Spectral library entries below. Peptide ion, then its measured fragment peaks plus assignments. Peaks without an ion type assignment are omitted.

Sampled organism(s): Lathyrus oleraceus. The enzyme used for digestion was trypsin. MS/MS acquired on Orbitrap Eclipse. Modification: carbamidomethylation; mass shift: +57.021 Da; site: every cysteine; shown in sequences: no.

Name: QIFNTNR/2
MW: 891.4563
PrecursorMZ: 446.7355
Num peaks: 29
84.044 9 Q-NH3 immonium
86.096 9 L/I immonium
101.071 2 a_1
120.081 65 F immonium
158.092 2 y_1-NH3
175.119 11 y_1
214.155 30 a_2
216.098 2 int. NT
224.140 13 b_2-H2O
225.124 2 b_2-NH3
242.150 3 b_2
262.119 6 int. FN
272.136 4 y_2-NH3
289.162 6 y_2
317.159 2 y_5-H2O++
317.651 7 y_5-NH3++
326.164 2 y_5++
371.208 2 b_3-H2O
372.197 3 y_3-H2O
373.182 4 y_3-NH3
390.210 21 y_3
437.730 39 p-H2O++
486.242 5 y_4-H2O
487.226 21 y_4-NH3
504.252 43 y_4
633.311 2 y_5-H2O
634.294 12 y_5-NH3
651.320 100 y_5
764.403 7 y_6
Posterior probability: 0.99

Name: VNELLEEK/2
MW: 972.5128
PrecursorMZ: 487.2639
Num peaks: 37
84.044 18 E-H2O immonium
84.080 33 K-NH3 immonium
86.096 48 L/I immonium
102.054 10 E immonium
129.101 50 y_1-H2O
130.085 20 y_1-NH3
147.112 34 y_1
186.123 15 a_2
197.091 29 b_2-NH3
199.179 6 int. LL-CO
214.117 50 b_2
215.138 13 int. EL-CO
216.097 7 int. NE-CO
226.081 9 int. NE-H2O
227.174 6 int. LL
243.133 25 int. EL
244.092 25 int. NE
258.144 34 y_2-H2O
259.092 6 int. EE
276.154 51 y_2
326.134 18 b_3-NH3
338.207 6 int. ELL-H2O
343.160 26 b_3
356.217 7 int. ELL
357.176 24 int. NEL
372.176 11 int. LEE
387.187 48 y_3-H2O
405.197 41 y_3
439.216 7 b_4-NH3
470.262 9 int. NELL
485.263 9 int. ELLE
518.282 100 y_4
631.366 69 y_5
742.396 18 y_6-H2O
760.408 89 y_6
857.426 27 y_7-NH3
874.451 95 y_7
Posterior probability: 0.99